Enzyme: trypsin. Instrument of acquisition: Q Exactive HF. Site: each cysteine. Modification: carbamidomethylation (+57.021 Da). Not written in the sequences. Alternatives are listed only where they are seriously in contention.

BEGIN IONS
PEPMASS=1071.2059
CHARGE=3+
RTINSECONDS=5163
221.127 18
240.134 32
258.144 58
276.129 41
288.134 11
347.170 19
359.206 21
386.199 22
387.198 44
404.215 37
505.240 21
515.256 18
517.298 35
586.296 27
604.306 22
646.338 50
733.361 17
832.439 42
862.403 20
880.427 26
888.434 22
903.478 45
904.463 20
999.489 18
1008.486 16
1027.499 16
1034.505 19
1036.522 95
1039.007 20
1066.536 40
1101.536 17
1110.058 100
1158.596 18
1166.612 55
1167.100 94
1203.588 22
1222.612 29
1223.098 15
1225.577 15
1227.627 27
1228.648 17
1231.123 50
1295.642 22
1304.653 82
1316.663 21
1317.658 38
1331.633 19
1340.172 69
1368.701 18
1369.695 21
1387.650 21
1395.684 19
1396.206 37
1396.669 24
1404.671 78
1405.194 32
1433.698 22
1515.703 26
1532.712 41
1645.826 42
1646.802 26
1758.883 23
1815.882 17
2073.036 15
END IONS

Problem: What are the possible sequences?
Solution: VGTFQAFELFGQQLLQSNHYASVEIQEK
Reliability: high, 99%

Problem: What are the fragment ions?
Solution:
* 240.13 = b3-H2O
* 258.14 = b3
* 347.17 = int(FQA)
* 386.20 = y3-H2O
* 387.20 = b4-H2O
* 404.22 = y3
* 515.26 = b5-H2O
* 517.30 = y4
* 586.30 = b6-H2O
* 604.31 = b6
* 646.34 = y5
* 733.36 = b7-H2O
* 832.44 = y7
* 862.40 = b8-H2O
* 880.43 = b8
* 903.48 = y8
* 999.49 = y17-NH3^2
* 1036.52 = y18^2
* 1066.54 = y9
* 1101.54 = y19-NH3^2
* 1110.06 = y19^2
* 1166.61 = y20^2
* 1203.59 = y10
* 1222.61 = y21-NH3^2
* 1225.58 = b22-NH3^2
* 1231.12 = y21^2
* 1295.64 = y22-H2O^2
* 1304.65 = y22^2
* 1317.66 = y11
* 1340.17 = y23^2
* 1387.65 = y12-NH3
* 1395.68 = b25-H2O^2
* 1396.21 = b25-NH3^2
* 1404.67 = y12
* 1515.70 = y13-NH3
* 1532.71 = y13
* 1645.83 = y14
* 1758.88 = y15